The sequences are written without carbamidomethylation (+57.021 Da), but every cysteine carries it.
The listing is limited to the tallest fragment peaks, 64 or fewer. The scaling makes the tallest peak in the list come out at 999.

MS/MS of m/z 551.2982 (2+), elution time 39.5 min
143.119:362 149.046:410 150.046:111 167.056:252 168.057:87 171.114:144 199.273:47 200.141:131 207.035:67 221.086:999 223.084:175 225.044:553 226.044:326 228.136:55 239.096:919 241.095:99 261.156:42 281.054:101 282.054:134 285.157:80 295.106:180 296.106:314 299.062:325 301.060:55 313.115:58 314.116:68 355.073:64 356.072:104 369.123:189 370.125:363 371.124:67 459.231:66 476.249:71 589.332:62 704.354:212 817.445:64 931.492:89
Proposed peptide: GLNIDIQSNK
Certainty: 99%
Alternative assignments: none in contention
Chemical formula: C46H80N14O17
Theoretical neutral mass: 1100.5826 Da
Precursor error: -0.7 ppm
Intensity explained: 15%
Bond coverage: 6 of 9
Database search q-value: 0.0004
Order not fixed by the main ion series: G1-L2, Q7-S8, N9-K10
Marked peaks: 143.119 -> a2, 171.114 -> b2, 261.156 -> y2, 285.157 -> b3, 476.249 -> y4, 589.332 -> y5, 704.354 -> y6, 817.445 -> y7, 931.492 -> y8

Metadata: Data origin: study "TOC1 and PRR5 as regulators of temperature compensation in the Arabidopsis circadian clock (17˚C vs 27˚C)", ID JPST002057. Biological source: Arabidopsis thaliana. Protein cleavage by trypsin. Instrument and fragmentation method: Orbitrap Exploris 480, HCD.